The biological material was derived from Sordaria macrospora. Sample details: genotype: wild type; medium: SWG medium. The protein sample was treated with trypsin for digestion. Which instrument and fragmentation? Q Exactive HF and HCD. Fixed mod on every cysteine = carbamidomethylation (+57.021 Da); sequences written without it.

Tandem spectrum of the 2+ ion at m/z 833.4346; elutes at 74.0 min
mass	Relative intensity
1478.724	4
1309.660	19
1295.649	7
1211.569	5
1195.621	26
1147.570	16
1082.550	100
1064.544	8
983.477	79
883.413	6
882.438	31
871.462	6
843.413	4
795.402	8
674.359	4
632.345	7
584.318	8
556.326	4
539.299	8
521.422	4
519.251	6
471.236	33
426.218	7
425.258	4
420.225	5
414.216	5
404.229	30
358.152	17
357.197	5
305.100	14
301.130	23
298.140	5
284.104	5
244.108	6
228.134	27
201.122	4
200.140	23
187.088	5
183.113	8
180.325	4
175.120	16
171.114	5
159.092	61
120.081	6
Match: LGWNIVTSYLDSAAR
Posterior probability: 0.99
Calculated mass: 1664.8522 Da | Explained intensity: 84% | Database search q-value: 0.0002 | Measured neutral mass: 1664.855 Da
What each peak is: y10 at 1082.55; y9 at 983.48; imm. W at 159.09; b4 at 471.24; y8 at 882.44; y4 at 404.23; int(NI) at 228.13; y11 at 1195.62; int(WN) at 301.13; int(NI-CO) at 200.14; y12 at 1309.66; int(GWN) at 358.15; y1 at 175.12; b5 at 584.32; int(VT-H2O) at 183.11; y10-H2O at 1064.54; y7 at 795.40; y6 at 632.35; int(GW) at 244.11; b8 at 871.46; y5 at 519.25; b2 at 171.11; int(WNI) at 414.22; b3 at 357.20; y13-NH3 at 1478.72; a5 at 556.33; int(VT) at 201.12